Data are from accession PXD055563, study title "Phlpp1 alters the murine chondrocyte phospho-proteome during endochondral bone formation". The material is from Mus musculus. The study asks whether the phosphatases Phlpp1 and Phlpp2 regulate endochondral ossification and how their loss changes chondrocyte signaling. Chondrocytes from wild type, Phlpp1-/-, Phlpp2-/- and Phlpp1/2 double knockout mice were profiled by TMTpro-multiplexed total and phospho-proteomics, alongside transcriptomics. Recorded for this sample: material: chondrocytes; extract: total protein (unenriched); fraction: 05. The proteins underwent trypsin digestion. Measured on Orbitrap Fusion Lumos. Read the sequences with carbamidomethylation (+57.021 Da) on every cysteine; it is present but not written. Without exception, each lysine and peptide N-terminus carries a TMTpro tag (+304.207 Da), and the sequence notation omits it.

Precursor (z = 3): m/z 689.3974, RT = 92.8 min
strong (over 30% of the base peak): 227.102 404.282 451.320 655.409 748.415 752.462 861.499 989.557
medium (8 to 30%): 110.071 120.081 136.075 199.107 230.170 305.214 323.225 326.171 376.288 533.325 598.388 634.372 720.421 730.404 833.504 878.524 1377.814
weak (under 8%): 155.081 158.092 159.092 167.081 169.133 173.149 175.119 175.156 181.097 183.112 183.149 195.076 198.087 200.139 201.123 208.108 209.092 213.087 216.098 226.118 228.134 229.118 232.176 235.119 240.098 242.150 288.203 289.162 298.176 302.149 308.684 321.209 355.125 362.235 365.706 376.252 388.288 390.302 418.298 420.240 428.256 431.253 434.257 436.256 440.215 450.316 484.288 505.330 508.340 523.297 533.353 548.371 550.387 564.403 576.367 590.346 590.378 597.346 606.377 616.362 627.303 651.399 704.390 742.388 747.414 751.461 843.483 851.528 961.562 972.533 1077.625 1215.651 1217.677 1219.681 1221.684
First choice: VETNLQPEVPGFK (confident, 99%)
Mods: only the fixed ones; Formula: C82[13C]14H154N18[15N]4O27; Error: -0.1 ppm; Protein match: Nucleolar protein 11 (Nol11, Q8BJW5); Location: 386-398; Organism: Mus musculus; Order taken from the database: P7-E8
Peaks accounted for:
752.462,y4
748.415,b4
227.102,internal PE
451.320,y1
404.282,b1
989.557,b6
655.409,y3
861.499,b5
533.325,b2
199.107,internal PE-CO
305.214,cleaved tag
634.372,b3
598.388,y2
326.171,internal PEV
833.504,a5
120.081,immonium F
720.421,a4
376.288,a1
730.404,b4-H2O
155.081,internal PG
1077.625,y7
616.362,b3-H2O
961.562,a6
851.528,y5
242.150,internal LQ
505.330,a2
216.098,internal TN
972.533,b6-NH3
198.087,internal TN-H2O
1215.651,b8
201.123,internal EV-CO
200.139,internal NL-CO
209.092,internal PE-H2O
606.377,a3
228.134,internal NL
229.118,internal EV
226.118,internal QP
843.483,b5-H2O
302.149,internal PGF